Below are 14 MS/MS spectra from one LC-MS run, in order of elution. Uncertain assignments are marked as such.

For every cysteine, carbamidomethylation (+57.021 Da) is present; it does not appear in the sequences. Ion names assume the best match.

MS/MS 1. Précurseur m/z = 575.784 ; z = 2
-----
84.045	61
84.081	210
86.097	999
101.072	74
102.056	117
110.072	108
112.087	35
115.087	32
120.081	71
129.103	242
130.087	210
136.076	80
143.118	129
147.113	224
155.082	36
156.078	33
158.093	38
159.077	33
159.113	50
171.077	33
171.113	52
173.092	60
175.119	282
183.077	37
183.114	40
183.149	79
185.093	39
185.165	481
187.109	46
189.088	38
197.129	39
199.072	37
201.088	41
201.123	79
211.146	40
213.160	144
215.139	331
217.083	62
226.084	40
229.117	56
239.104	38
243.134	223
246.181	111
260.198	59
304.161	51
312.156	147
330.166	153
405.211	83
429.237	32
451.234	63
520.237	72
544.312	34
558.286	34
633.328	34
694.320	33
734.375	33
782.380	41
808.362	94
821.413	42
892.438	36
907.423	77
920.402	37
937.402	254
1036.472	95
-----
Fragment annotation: 175.119 y1 | 304.161 y2 | 451.234 y3 | 694.320 y5 | 808.362 y6 | 937.402 y7 | 1036.472 y8 | 213.160 b2 | 158.093 y1-NH3 | 185.165 a2 | 84.045 imm E-H2O | 86.097 imm L/I | 102.056 imm E | 112.087 imm R-NH3 | 120.081 imm F
Peptide matches:
- IVENNEFER with an M+1 precursor (high, 99%)
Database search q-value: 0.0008
Precursor neutral mass: 1149.553 Da (M+1 peak)

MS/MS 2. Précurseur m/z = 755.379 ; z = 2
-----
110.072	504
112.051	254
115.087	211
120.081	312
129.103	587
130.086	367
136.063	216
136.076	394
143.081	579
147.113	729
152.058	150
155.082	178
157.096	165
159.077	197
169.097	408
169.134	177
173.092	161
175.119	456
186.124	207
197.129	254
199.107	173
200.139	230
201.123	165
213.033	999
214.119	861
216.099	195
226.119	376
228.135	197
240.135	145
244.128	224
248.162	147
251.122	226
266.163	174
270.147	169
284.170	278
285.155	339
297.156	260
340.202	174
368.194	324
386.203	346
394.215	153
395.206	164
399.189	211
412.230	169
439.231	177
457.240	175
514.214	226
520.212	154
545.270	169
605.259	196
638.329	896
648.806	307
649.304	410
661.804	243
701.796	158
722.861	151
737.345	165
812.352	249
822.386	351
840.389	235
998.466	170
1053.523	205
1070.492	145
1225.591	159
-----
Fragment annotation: 147.113 y1 | 284.170 y2 | 412.230 y3 | 638.329 y5 | 1225.591 y10 | 143.081 b2 | 214.119 b3 | 285.155 b4 | 386.203 b5 | 457.240 b6 | 129.103 y1-H2O | 130.086 y1-NH3 | 266.163 y2-H2O | 395.206 y3-NH3 | 822.386 y6-H2O | 368.194 b5-H2O | 439.231 b6-H2O | 115.087 a2 | 186.124 a3 | 155.082 internal AT-H2O | 173.092 internal AT | 226.119 internal AAT-H2O | 244.128 internal AAT | 110.072 imm H
Peptide matches:
- AAAATANVW(ox)PEQHK (medium, 75%)
Precursor neutral mass: 1508.743 Da

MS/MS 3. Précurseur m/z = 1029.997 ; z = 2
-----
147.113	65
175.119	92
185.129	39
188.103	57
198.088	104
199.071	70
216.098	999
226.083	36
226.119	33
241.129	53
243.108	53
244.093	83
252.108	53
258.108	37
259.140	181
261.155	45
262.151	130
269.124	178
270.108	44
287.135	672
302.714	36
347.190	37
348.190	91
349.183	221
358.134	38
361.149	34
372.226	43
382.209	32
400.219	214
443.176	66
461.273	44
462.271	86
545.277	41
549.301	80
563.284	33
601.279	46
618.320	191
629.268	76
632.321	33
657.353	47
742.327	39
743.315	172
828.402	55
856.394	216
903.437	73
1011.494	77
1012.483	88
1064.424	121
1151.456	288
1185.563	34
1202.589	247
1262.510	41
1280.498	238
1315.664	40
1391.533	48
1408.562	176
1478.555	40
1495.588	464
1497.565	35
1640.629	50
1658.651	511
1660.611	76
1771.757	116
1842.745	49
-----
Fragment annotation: 147.113 y1 | 261.155 y2 | 348.190 y3 | 461.273 y4 | 903.437 y8 | 1202.589 y11 | 1315.664 y12 | 629.268 b6 | 743.315 b7 | 856.394 b8 | 1185.563 y11-NH3 | 828.402 a8
Peptide matches:
- YGEAAHNIPTTPTEDISNK with an M+1 precursor (fairly high, 90%)
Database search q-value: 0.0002
Precursor neutral mass: 2057.979 Da (M+1 peak)

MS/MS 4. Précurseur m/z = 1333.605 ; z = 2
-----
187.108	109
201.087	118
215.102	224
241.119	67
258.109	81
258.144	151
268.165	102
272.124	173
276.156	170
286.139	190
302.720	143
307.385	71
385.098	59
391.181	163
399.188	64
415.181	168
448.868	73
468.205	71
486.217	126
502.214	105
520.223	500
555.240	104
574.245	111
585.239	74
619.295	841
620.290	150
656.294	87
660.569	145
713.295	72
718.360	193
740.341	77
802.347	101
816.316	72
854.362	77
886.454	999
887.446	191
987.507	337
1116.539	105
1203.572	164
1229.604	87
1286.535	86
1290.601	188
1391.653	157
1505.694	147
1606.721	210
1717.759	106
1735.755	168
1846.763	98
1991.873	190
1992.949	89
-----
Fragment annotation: 276.156 y2 | 391.181 y3 | 520.223 y4 | 619.295 y5 | 718.360 y6 | 886.454 y8 | 987.507 y9 | 1116.539 y10 | 1203.572 y11 | 1290.601 y12 | 1391.653 y13 | 1505.694 y14 | 1606.721 y15 | 215.102 b2 | 286.139 b3 | 415.181 b4 | 486.217 b5 | 802.347 b9 | 502.214 y4-H2O | 1717.759 y16-H2O | 468.205 b5-H2O | 555.240 b6-H2O | 656.294 b7-H2O | 187.108 a2 | 258.144 a3 | 201.087 internal AE | 258.109 internal QE | 268.165 internal PAV | 272.124 internal AEA | 399.188 internal ETPA
Peptide matches:
- DVAEASTGAQETNTSSETPAVVEDEK with an M+1 precursor (high, 99%)
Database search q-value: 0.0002
Precursor neutral mass: 2665.195 Da (M+1 peak)

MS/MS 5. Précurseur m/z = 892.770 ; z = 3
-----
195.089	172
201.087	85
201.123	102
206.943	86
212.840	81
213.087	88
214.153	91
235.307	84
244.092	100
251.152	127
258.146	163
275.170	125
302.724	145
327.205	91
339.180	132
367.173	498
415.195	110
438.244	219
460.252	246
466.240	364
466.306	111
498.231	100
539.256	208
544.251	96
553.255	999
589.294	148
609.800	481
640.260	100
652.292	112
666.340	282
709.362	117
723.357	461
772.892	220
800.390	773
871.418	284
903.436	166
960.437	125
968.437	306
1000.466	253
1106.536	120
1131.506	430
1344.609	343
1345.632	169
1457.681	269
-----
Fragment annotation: 275.170 y2 | 460.252 y4 | 589.294 y5 | 800.390 y7 | 871.418 y8 | 1000.466 y9 | 1131.506 y10 | 1344.609 y12 | 1457.681 y13 | 367.173 b4 | 466.240 b5 | 652.292 b7 | 968.437 b10 | 553.255 b11++ | 609.800 b12++ | 666.340 b13++ | 723.357 b14++ | 772.892 b15++ | 258.146 y2-NH3 | 544.251 b11-H2O++ | 438.244 a5 | 201.087 internal EA | 244.092 internal NE | 251.152 internal HL
Peptide matches:
- TAGHVGETSQHLINVMEAPNEGQQK with an M+1 precursor (high, 99%)
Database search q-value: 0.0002
Precursor neutral mass: 2675.288 Da (M+1 peak)

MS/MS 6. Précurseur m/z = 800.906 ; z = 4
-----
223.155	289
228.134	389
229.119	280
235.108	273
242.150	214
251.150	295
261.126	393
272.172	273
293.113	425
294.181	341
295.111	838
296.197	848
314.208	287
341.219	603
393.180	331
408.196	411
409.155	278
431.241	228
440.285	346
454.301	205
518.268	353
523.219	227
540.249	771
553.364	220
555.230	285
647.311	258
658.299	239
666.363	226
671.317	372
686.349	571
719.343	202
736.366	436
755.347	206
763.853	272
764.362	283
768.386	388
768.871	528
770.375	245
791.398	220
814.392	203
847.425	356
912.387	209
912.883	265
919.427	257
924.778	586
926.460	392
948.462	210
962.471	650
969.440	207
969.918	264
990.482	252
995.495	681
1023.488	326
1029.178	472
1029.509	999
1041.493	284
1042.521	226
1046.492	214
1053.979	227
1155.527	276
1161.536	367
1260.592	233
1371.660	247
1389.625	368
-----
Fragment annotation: 294.181 y2 | 431.241 y3 | 518.268 y4 | 647.311 y5 | 847.425 y7 | 962.471 y8 | 1389.625 y12 | 763.853 y13++ | 814.392 y14++ | 1053.979 y18++ | 924.778 y24+++ | 995.495 y26+++ | 1029.178 y27+++ | 314.208 b3 | 658.299 y11-NH3++ | 755.347 y13-NH3++ | 296.197 b3-H2O | 1029.509 y27+++ isotope
Peptide matches:
- ITVLPRPSLDYTSQTHGNQQDSLESHFK with an M+2 precursor (high, 99%)
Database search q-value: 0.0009
Precursor neutral mass: 3199.595 Da (M+2 peak)

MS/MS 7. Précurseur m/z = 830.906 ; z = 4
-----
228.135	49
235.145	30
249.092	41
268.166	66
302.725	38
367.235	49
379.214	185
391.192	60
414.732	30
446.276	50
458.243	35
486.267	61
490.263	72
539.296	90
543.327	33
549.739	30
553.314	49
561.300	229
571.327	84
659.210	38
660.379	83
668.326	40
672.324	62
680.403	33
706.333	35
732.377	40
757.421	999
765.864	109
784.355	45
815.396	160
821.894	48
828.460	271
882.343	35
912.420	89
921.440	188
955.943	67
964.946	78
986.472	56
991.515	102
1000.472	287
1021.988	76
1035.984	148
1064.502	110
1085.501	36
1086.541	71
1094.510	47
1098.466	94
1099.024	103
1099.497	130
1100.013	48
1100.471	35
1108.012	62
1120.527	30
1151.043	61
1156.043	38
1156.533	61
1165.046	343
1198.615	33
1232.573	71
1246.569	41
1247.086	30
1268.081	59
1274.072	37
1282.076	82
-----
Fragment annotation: 391.192 y3 | 490.263 y4 | 561.300 y5 | 660.379 y6 | 757.421 y7 | 379.214 y7++ | 828.460 y8 | 414.732 y8++ | 991.515 y9 | 539.296 b5 | 668.326 b6 | 912.420 b8 | 1098.466 b10 | 549.739 b10++ | 765.864 b13++ | 815.396 b14++ | 921.440 b16++ | 964.946 b17++ | 1000.472 b18++ | 1035.984 b19++ | 1064.502 b20++ | 1108.012 b21++ | 1165.046 b22++ | 1246.569 b23++ | 1282.076 b24++ | 1232.573 y12-NH3 | 955.943 b17-H2O++ | 1099.024 b21-H2O++ | 1099.497 b21-NH3++ | 1156.043 b22-H2O++ | 1156.533 b22-NH3++ | 268.166 internal APV | 367.235 internal PVAV
Peptide matches:
- GRLPDEEDADLYRVPDSAAGSNYAPVAVSER with an M+1 precursor (high, 99%)
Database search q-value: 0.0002
Precursor neutral mass: 3319.595 Da (M+1 peak)

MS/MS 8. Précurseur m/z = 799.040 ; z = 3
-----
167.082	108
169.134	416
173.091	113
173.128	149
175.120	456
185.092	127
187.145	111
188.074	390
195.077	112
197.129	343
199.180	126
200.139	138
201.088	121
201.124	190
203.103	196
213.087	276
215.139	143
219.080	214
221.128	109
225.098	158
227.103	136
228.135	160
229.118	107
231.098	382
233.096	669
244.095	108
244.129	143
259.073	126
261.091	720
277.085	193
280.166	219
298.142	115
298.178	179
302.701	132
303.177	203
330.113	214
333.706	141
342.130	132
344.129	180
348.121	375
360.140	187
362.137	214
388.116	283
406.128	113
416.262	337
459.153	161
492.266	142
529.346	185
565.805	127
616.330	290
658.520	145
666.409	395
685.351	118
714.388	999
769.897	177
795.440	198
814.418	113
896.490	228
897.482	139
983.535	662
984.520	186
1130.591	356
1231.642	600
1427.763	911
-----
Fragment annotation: 175.120 y1 | 303.177 y2 | 416.262 y3 | 529.346 y4 | 666.409 y5 | 333.706 y5++ | 795.440 y6 | 896.490 y7 | 983.535 y8 | 492.266 y8++ | 1130.591 y9 | 565.805 y9++ | 1231.642 y10 | 616.330 y10++ | 1427.763 y12 | 714.388 y12++ | 814.418 y14++ | 261.091 b2 | 362.137 b3 | 769.897 y13-H2O++ | 344.129 b3-H2O | 233.096 a2 | 169.134 internal PV-CO | 173.091 internal AE-CO | 173.128 internal VT-CO | 197.129 internal PV | 201.088 internal AE | 201.124 internal VT | 203.103 internal ET-CO | 213.087 internal ET-H2O | 219.080 internal M(ox)A | 227.103 internal EP | 231.098 internal ET | 259.073 internal EM(ox)-H2O | 277.085 internal EM(ox) | 280.166 internal PVT-H2O | 298.142 internal AEP | 298.178 internal PVT | 330.113 internal EM(ox)A-H2O | 342.130 internal ETE-H2O | 348.121 internal EM(ox)A | 360.140 internal ETE | 388.116 internal EEM(ox)-H2O | 406.128 internal EEM(ox)
Peptide matches:
- METEEM(ox)AEPVTFSTEHLLQR with an M+1 precursor (high, 98%)
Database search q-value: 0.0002
Precursor neutral mass: 2394.098 Da (M+1 peak)

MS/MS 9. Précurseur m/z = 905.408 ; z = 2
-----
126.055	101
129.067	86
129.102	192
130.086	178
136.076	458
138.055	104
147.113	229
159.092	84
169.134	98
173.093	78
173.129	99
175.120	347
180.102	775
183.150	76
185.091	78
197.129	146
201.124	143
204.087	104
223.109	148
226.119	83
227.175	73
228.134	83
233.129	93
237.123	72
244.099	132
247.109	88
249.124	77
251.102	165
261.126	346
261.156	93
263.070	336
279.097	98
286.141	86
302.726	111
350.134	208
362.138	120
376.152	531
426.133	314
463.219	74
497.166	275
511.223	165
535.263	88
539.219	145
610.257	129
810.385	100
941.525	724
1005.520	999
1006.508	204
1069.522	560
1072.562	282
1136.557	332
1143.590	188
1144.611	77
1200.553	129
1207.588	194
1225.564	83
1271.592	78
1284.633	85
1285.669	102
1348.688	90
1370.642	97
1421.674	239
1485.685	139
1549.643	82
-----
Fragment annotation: 175.120 y1 | 1069.522 y8 | 535.263 y8++ | 1200.553 y9 | 1271.592 y10 | 261.126 b2 | 376.152 b3 | 539.219 b4 | 610.257 b5 | 197.129 b2-CH4SO | 233.129 a2 | 511.223 a4 | 350.134 internal DYA | 426.133 internal M(ox)DY | 136.076 imm Y
Peptide matches:
- IM(ox)DYAMPYM(diox)IQVMR (very low, 25%)
- IM(ox)DYAMPYMIQVM(diox)R (very low, 15%)
Positional isomers that this scan does not fully resolve.
Precursor neutral mass: 1808.801 Da

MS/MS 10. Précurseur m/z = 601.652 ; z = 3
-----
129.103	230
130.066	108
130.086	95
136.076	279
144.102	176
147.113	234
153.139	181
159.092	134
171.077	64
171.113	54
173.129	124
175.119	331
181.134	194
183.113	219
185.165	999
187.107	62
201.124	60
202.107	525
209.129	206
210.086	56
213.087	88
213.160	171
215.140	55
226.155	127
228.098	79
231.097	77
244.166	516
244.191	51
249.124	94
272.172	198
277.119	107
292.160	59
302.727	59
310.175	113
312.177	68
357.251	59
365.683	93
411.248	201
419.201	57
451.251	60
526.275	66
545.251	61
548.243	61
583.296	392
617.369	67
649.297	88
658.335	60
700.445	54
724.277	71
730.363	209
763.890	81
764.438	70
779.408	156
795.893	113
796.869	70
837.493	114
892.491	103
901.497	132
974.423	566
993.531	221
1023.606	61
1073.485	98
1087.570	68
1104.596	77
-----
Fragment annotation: 147.113 y1 | 244.166 y2 | 357.251 y3 | 617.369 y5 | 764.438 y6 | 901.497 y7 | 451.251 y7++ | 795.893 y14++ | 213.160 b2 | 129.103 y1-H2O | 130.086 y1-NH3 | 226.155 y2-H2O | 700.445 y6-CH4SO | 1023.606 y9-CH4SO | 185.165 a2 | 545.251 internal HFLM(ox)
Peptide matches:
- VIGSTEESVHFLM(ox)LPK (fairly high, 90%)
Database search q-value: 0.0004
Precursor neutral mass: 1801.934 Da

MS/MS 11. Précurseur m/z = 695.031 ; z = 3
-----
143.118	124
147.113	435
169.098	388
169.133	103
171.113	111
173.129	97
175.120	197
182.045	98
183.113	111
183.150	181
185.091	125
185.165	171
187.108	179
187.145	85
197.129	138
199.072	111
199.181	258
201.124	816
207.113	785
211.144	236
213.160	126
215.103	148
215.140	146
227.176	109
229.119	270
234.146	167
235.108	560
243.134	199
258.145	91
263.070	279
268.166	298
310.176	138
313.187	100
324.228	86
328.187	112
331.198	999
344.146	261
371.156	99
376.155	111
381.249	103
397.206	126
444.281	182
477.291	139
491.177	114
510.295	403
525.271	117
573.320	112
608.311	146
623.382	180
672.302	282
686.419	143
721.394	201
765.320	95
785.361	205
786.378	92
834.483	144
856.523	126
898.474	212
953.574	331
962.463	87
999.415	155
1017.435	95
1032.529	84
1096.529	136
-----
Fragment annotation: 147.113 y1 | 234.146 y2 | 331.198 y3 | 444.281 y4 | 573.320 y5 | 686.419 y6 | 856.523 y8 | 953.574 y9 | 477.291 y9++ | 235.108 b2 | 1017.435 b9 | 313.187 y3-H2O | 999.415 b9-H2O | 207.113 a2 | 268.166 internal PAV | 381.249 internal IPAV | 510.295 internal PAVLE | 623.382 internal PAVLEI
Peptide matches:
- YAVDN(deam)HTQSIPAVLEIPSK (medium, 70%)
- YAVDNHTQ(deam)SIPAVLEIPSK (very low, 25%)
Positional isomers that this scan does not fully resolve.
Precursor neutral mass: 2082.071 Da

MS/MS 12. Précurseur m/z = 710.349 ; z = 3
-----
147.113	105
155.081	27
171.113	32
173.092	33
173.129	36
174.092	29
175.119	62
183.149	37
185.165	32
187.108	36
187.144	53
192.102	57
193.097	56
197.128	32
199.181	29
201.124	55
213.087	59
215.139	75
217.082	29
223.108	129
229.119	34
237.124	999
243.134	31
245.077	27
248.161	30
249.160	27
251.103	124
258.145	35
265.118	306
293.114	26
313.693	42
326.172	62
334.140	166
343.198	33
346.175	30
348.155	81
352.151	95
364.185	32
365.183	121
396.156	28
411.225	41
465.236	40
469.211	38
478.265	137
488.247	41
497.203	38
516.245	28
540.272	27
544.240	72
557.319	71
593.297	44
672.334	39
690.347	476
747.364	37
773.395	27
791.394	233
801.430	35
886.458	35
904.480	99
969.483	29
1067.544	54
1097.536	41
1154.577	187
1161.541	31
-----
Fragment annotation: 147.113 y1 | 248.161 y2 | 411.225 y3 | 540.272 y4 | 557.319 b4 | 478.265 b8-H2O++
Peptide matches:
- LRTWPFTAEDEELEYTK with an M+1 precursor (fairly high, 85%)
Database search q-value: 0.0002
Precursor neutral mass: 2128.025 Da (M+1 peak)

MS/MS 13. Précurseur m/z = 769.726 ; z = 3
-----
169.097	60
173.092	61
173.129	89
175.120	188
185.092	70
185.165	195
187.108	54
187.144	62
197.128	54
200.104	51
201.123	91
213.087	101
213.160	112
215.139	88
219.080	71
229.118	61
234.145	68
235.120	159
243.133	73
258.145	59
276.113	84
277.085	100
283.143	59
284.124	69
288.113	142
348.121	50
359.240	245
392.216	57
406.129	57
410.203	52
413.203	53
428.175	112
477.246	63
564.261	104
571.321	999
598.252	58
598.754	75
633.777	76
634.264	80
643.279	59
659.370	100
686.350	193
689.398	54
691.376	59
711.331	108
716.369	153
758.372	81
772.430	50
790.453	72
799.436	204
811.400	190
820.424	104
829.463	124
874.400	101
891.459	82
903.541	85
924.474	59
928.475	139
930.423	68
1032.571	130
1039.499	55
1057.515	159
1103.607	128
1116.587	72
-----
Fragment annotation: 175.120 y1 | 359.240 y3 | 571.321 y5 | 686.350 y6 | 799.436 y7 | 928.475 y8 | 1057.515 y9 | 874.400 y15++ | 213.160 b2 | 689.398 b6 | 790.453 b7 | 903.541 b8 | 1032.571 b9 | 1103.607 b10 | 811.400 b14++ | 1039.499 y9-H2O | 772.430 b7-H2O | 185.165 a2 | 185.092 internal DP-CO | 187.144 internal TL-CO | 197.128 internal TL-H2O | 201.123 internal LD-CO | 213.087 internal DP | 215.139 internal TL | 219.080 internal AM(ox) | 229.118 internal LD | 235.120 internal PH | 243.133 internal LE | 277.085 internal M(ox)E | 284.124 internal PDA | 348.121 internal EAM(ox) | 406.129 internal M(ox)EE | 477.246 internal PHLE | 691.376 internal PHLETL
Peptide matches:
- VLPHLETLEAM(ox)EELDPDALR (high, 99%)
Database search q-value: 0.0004
Precursor neutral mass: 2306.156 Da
Termini: one end was not made by the enzyme

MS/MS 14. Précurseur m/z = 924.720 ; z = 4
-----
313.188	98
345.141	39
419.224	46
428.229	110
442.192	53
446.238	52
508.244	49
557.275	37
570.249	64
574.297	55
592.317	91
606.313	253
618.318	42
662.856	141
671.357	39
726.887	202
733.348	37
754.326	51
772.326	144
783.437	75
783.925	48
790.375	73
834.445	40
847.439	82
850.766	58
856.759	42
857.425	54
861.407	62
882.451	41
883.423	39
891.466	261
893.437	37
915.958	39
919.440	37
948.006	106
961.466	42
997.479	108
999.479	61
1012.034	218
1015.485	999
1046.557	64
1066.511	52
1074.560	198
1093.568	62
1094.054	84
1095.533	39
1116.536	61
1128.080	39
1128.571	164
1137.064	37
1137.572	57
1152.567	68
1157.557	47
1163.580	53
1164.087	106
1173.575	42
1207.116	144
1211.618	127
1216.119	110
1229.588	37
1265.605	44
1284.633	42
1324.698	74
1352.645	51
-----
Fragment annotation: 446.238 y3 | 574.297 y4 | 790.375 y6 | 1015.485 y8 | 508.244 y8++ | 1128.571 y9 | 1352.645 y11 | 1095.533 y27+++ | 313.188 b3 | 961.466 b8 | 1074.560 b9 | 1211.618 b10 | 606.313 b10++ | 1324.698 b11 | 662.856 b11++ | 726.887 b12++ | 783.437 b13++ | 891.466 b15++ | 948.006 b16++ | 1012.034 b17++ | 1093.568 b18++ | 1137.064 b19++ | 1216.119 b21++ | 1284.633 b22++ | 856.759 b22+++ | 428.229 y3-H2O | 557.275 y4-NH3 | 997.479 y8-H2O | 882.451 b15-H2O++ | 1128.080 b19-H2O++ | 1163.580 b20-H2O++ | 1164.087 b20-NH3++ | 1207.116 b21-H2O++ | 1046.557 a9 | 345.141 internal QSE | 442.192 internal PQSE | 570.249 internal PQSEQ | 772.326 internal PQSEQW(ox) | 1137.572 b19++ isotope
Peptide matches:
- LQAVDDRYIHLQLTDIQYSASHIPQSEQW(ox)PK (low, 55%)
- LQAVDDRYIHLQLTDIQYSASHIPQSEQWP(ox)K (very low, 20%)
Positional isomers that this scan does not fully resolve.
Precursor neutral mass: 3694.851 Da

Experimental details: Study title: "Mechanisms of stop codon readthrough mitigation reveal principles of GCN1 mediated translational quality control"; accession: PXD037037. The study covers Caenorhabditis elegans and Homo sapiens. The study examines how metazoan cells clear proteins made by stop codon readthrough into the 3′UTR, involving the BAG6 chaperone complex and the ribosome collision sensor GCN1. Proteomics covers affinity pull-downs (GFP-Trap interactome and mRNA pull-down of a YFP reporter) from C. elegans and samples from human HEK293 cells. The digestion used trypsin. Spectra were recorded on Q Exactive HF using HCD fragmentation.